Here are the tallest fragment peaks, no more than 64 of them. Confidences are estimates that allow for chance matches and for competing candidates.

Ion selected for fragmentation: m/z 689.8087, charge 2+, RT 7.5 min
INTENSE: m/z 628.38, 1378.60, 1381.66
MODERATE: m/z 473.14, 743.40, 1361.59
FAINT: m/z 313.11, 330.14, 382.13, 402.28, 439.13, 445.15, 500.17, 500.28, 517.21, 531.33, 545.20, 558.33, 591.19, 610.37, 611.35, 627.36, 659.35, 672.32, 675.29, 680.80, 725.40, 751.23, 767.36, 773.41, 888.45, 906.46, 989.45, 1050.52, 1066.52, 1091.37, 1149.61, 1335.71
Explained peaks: 402.28 is y3 +RVK; 531.33 is y4 +E; 628.38 is y5 +P; 743.40 is y6 +D; 906.46 is y7 +Y; 1066.52 is y8 +C(cam); 313.11 is b3 +(pyro)-ESN; 473.14 is b4 +C(cam); 751.23 is b6 +YD; 610.37 is y5-H2O; 611.35 is y5-NH3; 725.40 is y6-H2O; 888.45 is y7-H2O; 445.15 is a4; 680.80 is prec-H2O++; 1378.60 is prec
Peptide: (pyro)-ESNC(cam)YDPERVK - more likely than not, 70%

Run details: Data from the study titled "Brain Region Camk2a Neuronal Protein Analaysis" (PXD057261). Sample organism: Mus musculus. Conditions of this sample: extract: BONCAT-labelled protein enrichment (DBCO beads). Peptides were produced with trypsin as the protease. The spectra were recorded on timsTOF Pro.